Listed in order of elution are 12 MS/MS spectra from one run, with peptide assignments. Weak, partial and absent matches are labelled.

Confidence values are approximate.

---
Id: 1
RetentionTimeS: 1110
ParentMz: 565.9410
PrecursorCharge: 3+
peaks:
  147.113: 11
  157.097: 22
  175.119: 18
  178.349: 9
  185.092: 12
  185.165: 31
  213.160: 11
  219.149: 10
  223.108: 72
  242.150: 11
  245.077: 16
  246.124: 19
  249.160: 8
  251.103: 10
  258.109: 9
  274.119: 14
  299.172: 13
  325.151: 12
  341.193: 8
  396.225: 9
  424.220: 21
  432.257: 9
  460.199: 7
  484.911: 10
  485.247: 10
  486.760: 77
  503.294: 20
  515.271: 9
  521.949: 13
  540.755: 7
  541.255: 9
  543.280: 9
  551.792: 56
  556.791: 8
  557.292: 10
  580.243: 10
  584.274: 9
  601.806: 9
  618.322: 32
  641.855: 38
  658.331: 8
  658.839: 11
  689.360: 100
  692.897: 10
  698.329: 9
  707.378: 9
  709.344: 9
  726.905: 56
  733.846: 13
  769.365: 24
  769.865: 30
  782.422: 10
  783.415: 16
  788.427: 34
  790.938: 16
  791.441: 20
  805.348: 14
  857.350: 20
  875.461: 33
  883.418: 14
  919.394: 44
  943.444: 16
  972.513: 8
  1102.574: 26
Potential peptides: unknown

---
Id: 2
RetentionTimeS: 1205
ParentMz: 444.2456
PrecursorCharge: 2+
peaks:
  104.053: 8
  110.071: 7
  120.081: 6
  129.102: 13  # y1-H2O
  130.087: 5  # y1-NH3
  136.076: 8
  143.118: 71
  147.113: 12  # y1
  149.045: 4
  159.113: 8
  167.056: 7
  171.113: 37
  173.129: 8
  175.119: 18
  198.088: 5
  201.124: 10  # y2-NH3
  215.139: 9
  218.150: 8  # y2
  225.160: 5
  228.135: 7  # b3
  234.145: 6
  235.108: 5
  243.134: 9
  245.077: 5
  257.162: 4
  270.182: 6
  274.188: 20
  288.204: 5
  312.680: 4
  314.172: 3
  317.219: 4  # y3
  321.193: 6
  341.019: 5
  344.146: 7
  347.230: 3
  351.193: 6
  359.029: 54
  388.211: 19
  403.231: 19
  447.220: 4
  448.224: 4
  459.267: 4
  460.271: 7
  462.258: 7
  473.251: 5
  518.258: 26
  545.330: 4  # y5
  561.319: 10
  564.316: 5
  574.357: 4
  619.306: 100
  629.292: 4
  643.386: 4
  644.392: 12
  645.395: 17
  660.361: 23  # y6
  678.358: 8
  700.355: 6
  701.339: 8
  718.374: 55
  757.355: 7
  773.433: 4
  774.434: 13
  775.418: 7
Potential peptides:
1. GGIDEVVAK 0.90

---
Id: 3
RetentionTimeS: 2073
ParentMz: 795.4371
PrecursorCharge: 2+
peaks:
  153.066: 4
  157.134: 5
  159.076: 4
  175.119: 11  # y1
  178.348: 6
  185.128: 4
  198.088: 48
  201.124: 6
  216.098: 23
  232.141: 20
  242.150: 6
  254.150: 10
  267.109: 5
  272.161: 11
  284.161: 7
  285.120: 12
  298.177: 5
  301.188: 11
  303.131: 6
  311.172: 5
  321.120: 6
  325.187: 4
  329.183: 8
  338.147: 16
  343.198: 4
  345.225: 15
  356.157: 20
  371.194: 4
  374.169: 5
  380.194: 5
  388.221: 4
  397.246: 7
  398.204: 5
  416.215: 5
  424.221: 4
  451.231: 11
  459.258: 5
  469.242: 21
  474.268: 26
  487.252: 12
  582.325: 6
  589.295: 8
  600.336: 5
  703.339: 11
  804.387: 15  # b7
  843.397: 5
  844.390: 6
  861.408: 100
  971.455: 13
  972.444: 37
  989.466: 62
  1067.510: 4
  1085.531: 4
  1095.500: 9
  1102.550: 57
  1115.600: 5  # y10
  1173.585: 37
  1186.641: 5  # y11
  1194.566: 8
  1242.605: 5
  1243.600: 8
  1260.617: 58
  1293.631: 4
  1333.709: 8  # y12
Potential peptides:
1. KQFAAEEISAQVLR 0.70
2. another sequence or form 0.30

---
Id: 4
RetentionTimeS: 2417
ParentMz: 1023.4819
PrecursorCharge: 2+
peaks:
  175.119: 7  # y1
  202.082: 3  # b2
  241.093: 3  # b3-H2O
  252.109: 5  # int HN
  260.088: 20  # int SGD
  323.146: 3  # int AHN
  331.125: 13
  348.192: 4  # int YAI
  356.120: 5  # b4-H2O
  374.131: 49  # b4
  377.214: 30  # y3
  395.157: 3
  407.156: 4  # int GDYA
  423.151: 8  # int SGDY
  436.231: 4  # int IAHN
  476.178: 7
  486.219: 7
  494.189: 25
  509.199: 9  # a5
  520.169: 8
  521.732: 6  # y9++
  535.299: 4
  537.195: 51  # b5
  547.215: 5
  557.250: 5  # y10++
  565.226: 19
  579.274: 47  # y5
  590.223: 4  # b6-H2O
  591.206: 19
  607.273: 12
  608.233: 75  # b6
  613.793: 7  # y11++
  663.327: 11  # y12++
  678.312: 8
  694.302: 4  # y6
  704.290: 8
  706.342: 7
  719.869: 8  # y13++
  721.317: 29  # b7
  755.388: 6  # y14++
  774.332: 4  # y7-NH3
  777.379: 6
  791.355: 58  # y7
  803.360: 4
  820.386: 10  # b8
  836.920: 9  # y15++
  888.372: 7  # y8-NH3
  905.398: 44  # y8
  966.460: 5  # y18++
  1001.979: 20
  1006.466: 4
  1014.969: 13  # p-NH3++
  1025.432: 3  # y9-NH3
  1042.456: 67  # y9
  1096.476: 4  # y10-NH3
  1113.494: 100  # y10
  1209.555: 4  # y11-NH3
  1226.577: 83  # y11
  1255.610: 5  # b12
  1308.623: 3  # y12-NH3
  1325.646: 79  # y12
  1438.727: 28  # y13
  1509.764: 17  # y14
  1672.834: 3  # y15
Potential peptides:
1. [+43.0058]-ASGDYAIVIAHNPDSDTTR 0.65
2. another sequence or form 0.35

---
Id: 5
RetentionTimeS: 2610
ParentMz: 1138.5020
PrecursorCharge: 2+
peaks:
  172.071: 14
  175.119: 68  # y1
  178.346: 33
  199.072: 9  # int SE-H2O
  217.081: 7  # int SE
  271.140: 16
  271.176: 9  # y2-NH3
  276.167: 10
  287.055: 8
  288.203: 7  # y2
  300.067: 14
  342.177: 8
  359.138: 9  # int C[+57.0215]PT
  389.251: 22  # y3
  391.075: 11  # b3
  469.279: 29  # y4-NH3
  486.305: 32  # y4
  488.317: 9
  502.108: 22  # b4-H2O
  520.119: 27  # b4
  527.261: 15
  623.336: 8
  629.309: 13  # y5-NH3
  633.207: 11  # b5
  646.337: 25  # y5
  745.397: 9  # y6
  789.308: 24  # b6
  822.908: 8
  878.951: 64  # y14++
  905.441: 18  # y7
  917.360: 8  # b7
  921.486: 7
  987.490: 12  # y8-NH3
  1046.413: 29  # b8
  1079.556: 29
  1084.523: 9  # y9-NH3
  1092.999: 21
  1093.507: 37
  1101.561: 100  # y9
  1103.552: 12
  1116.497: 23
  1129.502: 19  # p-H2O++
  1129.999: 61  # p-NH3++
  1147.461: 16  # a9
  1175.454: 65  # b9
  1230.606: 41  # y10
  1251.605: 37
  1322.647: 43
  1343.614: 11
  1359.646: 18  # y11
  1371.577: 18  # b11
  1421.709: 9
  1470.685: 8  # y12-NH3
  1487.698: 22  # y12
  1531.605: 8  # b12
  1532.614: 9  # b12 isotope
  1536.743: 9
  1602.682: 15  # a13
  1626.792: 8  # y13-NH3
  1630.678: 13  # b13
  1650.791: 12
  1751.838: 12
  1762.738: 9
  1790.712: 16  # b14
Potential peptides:
1. C[+39.9949]C[+57.0215]SELRQEEPVC[+57.0215]VC[+57.0215]PTLR 0.75
2. another sequence or form 0.25

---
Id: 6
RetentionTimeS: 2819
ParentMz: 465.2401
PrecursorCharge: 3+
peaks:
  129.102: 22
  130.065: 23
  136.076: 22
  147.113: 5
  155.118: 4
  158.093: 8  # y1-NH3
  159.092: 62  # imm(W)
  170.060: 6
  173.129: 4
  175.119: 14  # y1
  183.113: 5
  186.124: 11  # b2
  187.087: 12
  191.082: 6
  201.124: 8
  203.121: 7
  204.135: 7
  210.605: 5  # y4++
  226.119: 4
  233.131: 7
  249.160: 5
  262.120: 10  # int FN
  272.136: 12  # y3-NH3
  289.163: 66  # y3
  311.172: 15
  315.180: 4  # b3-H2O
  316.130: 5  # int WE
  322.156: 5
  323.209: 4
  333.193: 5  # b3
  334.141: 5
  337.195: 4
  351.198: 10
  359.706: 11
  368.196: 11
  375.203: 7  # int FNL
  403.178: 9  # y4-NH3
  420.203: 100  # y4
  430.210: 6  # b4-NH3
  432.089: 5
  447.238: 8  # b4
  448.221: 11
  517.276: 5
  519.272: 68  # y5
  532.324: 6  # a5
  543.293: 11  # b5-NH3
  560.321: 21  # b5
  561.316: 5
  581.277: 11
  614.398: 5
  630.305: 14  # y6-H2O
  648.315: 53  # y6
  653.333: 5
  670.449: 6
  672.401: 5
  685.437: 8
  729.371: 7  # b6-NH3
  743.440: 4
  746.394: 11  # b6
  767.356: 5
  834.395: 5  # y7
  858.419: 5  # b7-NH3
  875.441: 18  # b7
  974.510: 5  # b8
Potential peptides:
1. GKFNLWEVMGGR 0.98

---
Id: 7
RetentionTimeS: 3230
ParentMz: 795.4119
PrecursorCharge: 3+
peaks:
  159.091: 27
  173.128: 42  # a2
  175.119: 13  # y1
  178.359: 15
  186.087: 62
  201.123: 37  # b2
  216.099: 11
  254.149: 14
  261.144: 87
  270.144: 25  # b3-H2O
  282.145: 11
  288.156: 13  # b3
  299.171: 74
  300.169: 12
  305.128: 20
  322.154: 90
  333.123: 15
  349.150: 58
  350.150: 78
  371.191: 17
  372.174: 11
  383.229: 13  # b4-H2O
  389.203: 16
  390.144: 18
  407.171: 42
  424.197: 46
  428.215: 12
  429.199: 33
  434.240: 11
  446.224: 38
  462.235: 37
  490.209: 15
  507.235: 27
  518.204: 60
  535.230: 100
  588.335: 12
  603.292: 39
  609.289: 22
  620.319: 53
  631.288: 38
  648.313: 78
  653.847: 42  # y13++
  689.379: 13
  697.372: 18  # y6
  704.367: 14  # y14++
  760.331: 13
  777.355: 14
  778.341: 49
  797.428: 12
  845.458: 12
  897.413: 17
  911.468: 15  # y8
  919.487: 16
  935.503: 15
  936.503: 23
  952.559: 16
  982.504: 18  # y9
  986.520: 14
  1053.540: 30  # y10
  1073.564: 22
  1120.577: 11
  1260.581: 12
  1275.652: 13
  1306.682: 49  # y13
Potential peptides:
1. SLSLYDIANTPGVAADVGHINTR 0.90

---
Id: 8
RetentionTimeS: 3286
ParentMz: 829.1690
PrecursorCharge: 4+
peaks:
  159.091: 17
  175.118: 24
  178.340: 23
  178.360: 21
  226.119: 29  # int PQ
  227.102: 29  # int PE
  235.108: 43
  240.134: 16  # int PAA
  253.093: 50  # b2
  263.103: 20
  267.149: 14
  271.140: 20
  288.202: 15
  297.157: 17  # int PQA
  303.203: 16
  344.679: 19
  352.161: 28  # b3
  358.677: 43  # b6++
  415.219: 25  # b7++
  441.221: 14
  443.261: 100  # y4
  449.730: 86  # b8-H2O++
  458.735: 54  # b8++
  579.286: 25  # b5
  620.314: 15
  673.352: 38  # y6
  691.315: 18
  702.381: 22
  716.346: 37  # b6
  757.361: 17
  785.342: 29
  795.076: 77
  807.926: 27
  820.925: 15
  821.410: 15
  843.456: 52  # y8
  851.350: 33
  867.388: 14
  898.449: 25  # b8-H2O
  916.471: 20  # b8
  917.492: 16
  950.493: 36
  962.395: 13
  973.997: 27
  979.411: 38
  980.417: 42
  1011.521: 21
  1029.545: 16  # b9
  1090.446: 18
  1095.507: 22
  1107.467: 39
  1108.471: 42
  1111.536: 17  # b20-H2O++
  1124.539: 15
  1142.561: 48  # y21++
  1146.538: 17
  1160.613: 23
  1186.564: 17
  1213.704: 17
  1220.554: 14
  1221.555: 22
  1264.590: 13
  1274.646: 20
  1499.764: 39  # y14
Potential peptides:
1. DHVLNHLSIPAAC[+57.0215]FTHPEISMVGLTEPQAK picked at isotope +1 0.90

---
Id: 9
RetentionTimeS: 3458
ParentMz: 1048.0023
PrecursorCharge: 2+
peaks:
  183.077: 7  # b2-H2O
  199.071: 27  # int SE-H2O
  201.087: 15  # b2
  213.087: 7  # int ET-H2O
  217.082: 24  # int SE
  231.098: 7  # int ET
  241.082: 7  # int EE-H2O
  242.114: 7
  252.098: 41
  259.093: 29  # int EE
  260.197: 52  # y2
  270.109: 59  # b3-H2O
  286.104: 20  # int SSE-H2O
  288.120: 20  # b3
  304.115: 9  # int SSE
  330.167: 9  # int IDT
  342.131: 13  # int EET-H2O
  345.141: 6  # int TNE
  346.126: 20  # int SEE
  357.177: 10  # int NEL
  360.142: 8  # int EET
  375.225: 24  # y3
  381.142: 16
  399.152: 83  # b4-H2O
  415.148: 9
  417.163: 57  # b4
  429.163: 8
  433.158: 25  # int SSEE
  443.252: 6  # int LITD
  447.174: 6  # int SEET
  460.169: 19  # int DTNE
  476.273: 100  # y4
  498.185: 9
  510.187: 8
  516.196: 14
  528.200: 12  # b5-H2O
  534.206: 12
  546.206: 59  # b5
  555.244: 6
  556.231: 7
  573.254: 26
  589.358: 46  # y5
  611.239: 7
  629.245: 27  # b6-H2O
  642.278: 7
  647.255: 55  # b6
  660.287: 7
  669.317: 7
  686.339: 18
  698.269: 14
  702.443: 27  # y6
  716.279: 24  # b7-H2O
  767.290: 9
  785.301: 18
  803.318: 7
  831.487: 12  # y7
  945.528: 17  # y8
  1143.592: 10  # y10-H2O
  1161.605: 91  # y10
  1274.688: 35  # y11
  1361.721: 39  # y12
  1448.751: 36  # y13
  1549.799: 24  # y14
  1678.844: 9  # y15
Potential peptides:
1. [+42.0106]-ASSEETSSIDTNELITDLK 0.90

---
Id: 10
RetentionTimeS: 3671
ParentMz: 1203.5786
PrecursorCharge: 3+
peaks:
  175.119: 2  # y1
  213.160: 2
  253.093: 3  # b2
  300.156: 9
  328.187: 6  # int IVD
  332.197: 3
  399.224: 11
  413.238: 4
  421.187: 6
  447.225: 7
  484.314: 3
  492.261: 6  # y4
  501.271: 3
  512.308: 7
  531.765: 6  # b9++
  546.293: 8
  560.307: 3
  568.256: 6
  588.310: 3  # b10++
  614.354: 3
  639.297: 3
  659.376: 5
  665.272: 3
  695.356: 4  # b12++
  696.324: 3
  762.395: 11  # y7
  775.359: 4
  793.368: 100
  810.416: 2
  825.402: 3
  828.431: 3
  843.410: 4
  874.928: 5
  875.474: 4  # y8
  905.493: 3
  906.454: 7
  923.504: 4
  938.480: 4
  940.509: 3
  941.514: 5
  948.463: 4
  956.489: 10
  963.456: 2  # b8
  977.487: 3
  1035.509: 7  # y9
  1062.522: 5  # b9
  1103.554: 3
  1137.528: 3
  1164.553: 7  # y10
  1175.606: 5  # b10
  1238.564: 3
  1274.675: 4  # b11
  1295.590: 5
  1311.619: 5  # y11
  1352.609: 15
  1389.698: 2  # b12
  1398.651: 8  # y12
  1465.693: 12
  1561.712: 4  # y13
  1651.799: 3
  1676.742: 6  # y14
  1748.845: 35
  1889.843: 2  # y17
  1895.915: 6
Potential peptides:
1. DHDKPIQEVIVDLTDGGVDYSFEC[+57.0215]IGNVSVMR picked at isotope +1 0.99

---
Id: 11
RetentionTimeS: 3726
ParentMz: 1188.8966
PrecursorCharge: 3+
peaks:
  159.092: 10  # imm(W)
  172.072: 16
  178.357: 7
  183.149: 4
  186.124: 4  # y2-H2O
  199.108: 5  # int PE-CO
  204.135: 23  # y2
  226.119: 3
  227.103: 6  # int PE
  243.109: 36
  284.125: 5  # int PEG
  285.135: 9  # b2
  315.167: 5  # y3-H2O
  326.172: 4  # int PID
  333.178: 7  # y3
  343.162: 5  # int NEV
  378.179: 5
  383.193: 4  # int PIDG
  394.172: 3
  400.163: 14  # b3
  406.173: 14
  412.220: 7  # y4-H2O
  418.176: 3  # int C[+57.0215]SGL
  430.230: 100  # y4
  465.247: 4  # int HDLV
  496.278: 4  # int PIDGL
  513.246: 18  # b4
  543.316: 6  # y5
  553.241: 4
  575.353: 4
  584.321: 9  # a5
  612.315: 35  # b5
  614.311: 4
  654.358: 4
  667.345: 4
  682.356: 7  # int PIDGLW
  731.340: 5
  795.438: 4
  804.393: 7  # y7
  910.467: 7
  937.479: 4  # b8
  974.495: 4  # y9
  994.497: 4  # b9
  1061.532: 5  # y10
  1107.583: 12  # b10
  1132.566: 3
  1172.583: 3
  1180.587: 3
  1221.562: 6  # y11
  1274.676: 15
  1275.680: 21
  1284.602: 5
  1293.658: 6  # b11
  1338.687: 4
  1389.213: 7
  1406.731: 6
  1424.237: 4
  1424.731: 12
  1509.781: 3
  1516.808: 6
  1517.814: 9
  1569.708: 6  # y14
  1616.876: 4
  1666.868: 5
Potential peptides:
1. FHDLVPIDGLWIDMNEVSNFC[+57.0215]SGLC[+57.0215]TIPEGK picked at isotope +1 0.98

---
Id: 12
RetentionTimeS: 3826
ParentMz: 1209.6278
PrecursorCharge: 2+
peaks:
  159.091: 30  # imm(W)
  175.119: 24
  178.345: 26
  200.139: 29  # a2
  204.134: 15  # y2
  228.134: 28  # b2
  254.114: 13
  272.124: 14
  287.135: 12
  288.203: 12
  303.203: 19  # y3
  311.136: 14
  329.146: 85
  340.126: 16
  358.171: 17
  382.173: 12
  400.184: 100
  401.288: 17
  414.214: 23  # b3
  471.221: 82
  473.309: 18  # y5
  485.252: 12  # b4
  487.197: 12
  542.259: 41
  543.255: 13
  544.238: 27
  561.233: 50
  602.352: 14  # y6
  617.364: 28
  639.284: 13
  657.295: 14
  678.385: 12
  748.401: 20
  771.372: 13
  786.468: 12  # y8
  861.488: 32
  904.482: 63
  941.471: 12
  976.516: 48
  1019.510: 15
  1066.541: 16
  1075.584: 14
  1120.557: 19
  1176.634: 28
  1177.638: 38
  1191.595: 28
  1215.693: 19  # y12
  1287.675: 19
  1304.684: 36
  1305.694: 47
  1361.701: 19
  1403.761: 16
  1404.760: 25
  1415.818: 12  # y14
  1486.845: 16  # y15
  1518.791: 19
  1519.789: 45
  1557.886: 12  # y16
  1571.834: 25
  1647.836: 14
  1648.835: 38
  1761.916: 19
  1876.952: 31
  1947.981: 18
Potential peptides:
1. NIWANDFAASLSTLQALEGIVGK 0.90

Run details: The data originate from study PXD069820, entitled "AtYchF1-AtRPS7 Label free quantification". Sample species: Arabidopsis thaliana. Recorded for this sample: material: whole seedlings; time: 11 days old. The proteins were cleaved with trypsin. Spectra were recorded on Orbitrap Fusion Lumos using HCD fragmentation.